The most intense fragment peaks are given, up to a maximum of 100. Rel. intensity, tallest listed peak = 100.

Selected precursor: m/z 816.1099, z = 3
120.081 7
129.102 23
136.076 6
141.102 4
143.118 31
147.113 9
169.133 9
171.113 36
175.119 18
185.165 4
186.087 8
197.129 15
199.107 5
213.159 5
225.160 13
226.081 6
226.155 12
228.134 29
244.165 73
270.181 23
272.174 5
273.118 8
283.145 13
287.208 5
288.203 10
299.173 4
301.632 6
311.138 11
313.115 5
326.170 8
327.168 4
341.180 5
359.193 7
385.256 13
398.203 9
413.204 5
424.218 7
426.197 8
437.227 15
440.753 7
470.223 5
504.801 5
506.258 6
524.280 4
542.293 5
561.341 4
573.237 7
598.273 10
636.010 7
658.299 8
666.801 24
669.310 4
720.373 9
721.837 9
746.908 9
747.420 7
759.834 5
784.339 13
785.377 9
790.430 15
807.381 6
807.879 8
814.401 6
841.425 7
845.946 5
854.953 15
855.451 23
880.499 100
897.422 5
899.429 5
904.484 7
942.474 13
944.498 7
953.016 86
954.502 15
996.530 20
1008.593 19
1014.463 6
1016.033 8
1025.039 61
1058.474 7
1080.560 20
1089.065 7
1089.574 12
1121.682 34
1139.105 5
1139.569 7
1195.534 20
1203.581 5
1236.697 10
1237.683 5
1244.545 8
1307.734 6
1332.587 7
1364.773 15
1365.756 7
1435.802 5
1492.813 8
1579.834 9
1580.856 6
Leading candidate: GLVQGSPVESGAGADIKPGNNLPLR (prob. 99%)
Chemical formula: C105H176N32O35 | Theoretical neutral mass: 2445.2976 Da | Error: +4.2 ppm | Cleavages seen: 19 of 24 | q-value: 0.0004 | Precursor neutral mass: 2445.308 Da | Residues whose order the peaks leave open: G1-L2, P18-L22
What each peak is: 143.118 [a2], 169.133 [PV-CO internal], 171.113 [b2], 175.119 [y1], 185.165 [LV-CO internal], 186.087 [QG internal], 197.129 [PV internal], 213.159 [LV internal], 226.155 [KP internal], 228.134 [VQ internal], 270.181 [b3], 273.118 [QGS internal], 288.203 [y2], 326.170 [PVE internal], 341.180 [GSPV internal], 385.256 [y3], 413.204 [SPVE internal], 440.753 [y8 2+], 470.223 [PVESG internal], 504.801 [y9 2+], 524.280 [b6-H2O], 542.293 [b6], 561.341 [y10 2+], 746.908 [y15 2+], 790.430 [y16 2+], 845.946 [y17-H2O 2+], 854.953 [y17 2+], 855.451 [y17 2+ isotope], 880.499 [y8], 904.484 [y18 2+], 944.498 [y19-NH3 2+], 953.016 [y19 2+], 996.530 [y20 2+], 1008.593 [y9], 1016.033 [y21-H2O 2+], 1025.039 [y21 2+], 1080.560 [y22-NH3 2+], 1089.065 [y22 2+], 1089.574 [y22 2+ isotope], 1121.682 [y10], 1139.569 [b13], 1236.697 [y11], 1307.734 [y12], 1364.773 [y13], 1435.802 [y14], 1492.813 [y15]

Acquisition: Cleavage enzyme: trypsin. These are HCD spectra acquired on Q Exactive HF.